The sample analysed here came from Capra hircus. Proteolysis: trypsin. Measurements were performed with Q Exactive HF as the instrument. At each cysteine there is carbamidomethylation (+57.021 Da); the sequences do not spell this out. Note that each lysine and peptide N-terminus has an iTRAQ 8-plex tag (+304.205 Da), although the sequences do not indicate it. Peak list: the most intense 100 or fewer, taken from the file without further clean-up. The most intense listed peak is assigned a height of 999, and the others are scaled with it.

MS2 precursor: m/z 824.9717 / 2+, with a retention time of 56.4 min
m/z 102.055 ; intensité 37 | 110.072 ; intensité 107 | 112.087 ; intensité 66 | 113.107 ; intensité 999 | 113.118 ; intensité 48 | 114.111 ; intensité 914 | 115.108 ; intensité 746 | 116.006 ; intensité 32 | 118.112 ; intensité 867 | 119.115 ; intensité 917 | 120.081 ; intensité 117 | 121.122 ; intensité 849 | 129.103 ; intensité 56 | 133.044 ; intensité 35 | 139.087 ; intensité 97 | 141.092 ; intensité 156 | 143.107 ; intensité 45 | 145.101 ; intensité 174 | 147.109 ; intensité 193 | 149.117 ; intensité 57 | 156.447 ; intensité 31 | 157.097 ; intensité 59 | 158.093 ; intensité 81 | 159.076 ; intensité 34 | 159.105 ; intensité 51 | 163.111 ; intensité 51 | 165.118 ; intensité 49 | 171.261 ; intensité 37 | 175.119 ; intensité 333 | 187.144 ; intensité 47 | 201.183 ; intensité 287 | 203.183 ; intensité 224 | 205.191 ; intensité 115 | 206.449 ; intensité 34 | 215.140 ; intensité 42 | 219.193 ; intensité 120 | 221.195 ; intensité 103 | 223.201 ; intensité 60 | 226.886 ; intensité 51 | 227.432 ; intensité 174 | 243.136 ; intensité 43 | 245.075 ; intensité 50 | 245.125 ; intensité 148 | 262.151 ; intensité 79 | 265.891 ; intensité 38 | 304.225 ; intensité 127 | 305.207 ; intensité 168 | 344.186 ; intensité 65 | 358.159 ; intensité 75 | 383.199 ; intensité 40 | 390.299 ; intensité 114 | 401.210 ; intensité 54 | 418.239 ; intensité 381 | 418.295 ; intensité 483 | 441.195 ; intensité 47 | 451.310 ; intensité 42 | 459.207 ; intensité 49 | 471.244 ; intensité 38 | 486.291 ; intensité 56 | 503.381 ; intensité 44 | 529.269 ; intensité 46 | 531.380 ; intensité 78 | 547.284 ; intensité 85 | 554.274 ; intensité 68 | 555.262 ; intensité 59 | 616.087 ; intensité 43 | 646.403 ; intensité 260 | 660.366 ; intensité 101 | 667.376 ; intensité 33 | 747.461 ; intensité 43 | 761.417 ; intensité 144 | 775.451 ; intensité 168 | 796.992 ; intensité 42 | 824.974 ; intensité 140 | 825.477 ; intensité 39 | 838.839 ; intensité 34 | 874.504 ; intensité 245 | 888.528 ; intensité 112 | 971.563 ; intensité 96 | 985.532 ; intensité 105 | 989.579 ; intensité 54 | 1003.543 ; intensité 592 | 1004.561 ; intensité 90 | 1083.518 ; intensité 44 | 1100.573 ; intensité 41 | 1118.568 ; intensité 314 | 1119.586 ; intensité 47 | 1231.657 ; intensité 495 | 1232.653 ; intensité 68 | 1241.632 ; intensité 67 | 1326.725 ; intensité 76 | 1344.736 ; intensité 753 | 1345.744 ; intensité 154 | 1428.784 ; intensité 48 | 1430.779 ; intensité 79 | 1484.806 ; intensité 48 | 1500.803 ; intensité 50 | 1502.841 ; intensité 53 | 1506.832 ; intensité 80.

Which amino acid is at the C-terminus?
R, that is, arginine.

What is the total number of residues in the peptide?
Peptide length = 12 residues.

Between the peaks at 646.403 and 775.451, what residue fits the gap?
The step is 129.048; glutamate (E) has residue mass 129.043 and matches it.

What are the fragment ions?
immonium E = 102.055; immonium R-NH3 = 112.087; reporter = 113.107; reporter = 113.118; reporter = 114.111; reporter = 115.108; reporter = 118.112; reporter = 119.115; reporter = 121.122; internal-GV-CO = 129.103; internal-GV = 157.097; y1-NH3 = 158.093; y1 = 175.119; internal-LT-CO = 187.144; internal-LT = 215.140; internal-EL = 243.136; internal-DE = 245.075; y2-NH3 = 245.125; y2 = 262.151; internal-LDE = 358.159; a1 = 390.299; y4-NH3 = 401.210; y4 = 418.239; b1 = 418.295; internal-DELT = 459.207; internal-LDEL = 471.244; a2 = 503.381; y5-H2O = 529.269; b2 = 531.380; y5 = 547.284; b3 = 646.403; y6 = 660.366; y7 = 761.417; b4 = 775.451; p++ = 824.974; p++ isotope = 825.477; y8 = 874.504; b5 = 888.528; b6-H2O = 971.563; y9-H2O = 985.532; b6 = 989.579; y9 = 1003.543; y10-H2O = 1100.573; y10 = 1118.568; y11 = 1231.657; y11 isotope = 1232.653

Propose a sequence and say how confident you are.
{"LLDELTLEGVSR": "99%"}

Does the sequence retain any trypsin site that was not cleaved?
Zero missed sites.

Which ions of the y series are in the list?
y1, y2, y4, y5, y6, y7, y8, y9, y10 and y11.

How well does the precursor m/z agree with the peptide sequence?
theoretical_mz=824.9748; error=-3.7 ppm.

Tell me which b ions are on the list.
b1, b2, b3, b4, b5 and b6.